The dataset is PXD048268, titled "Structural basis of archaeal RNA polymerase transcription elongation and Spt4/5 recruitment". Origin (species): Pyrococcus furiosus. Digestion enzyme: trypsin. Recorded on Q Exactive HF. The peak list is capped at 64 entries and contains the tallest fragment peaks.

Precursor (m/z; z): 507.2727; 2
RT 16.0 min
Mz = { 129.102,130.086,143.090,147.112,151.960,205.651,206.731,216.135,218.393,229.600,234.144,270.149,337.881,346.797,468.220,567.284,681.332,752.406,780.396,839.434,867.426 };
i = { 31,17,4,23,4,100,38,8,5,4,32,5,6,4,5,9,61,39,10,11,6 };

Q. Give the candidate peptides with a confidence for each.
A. (pyro)-QRAEVNVSK (confident, 99%)

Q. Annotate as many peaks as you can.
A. y1-H2O 129.102 | y1-NH3 130.086 | y1 147.112 | y2-H2O 216.135 | y2 234.144 | b4 468.220 | b5 567.284 | b6 681.332 | a7 752.406 | b7 780.396 | a8 839.434 | b8 867.426